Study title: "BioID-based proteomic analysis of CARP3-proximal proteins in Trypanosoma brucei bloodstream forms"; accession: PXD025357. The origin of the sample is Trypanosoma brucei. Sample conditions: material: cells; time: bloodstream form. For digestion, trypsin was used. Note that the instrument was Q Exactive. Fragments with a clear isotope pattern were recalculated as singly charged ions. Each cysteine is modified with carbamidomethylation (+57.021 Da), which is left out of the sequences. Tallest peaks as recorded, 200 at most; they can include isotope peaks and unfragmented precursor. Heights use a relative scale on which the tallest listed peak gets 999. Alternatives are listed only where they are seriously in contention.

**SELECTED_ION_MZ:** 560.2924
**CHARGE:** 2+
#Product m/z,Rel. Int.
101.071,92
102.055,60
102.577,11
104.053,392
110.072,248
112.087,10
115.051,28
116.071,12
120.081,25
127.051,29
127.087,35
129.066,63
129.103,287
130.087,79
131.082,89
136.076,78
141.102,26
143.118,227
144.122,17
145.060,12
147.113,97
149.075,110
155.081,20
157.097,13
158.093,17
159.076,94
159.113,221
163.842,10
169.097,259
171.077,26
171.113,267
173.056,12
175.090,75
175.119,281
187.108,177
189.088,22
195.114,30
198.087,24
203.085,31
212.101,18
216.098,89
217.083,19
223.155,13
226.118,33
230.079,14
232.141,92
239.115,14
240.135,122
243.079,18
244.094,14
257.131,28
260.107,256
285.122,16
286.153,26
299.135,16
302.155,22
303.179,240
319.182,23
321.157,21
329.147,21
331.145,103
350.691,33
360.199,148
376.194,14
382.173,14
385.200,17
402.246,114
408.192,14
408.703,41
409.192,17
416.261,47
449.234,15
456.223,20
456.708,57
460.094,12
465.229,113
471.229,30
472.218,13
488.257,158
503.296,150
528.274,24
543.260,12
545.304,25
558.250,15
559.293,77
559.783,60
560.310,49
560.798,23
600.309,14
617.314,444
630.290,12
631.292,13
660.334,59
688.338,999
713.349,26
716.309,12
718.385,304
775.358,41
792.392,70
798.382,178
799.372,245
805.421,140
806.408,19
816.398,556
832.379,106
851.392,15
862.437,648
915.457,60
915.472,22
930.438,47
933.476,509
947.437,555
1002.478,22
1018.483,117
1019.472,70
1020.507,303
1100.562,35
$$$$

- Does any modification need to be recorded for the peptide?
  No, none.

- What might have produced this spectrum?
  VSAGSTNTVAGR, probability 99%

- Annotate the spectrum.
  862.437 -> y9 | 933.476 -> y10 | 718.385 -> y7 | 1020.507 -> y11 | 175.119 -> y1 | 169.097 -> b2-H2O | 303.179 -> y3 | 159.113 -> a2 | 187.108 -> b2 | 503.296 -> y5 | 805.421 -> y8 | 240.135 -> b3-H2O | 402.246 -> y4 | 232.141 -> y2 | 216.098 -> int. SAG | 350.691 -> y7-H2O²⁺ | 286.153 -> y3-NH3 | 198.087 -> int. SAG-H2O | 915.472 -> y10-H2O | 158.093 -> y1-NH3 | 600.309 -> y6-NH3 | 112.087 -> imm(R-NH3)

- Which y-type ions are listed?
  y1, y2, y3, y4, y5, y7, y8, y9, y10 and y11.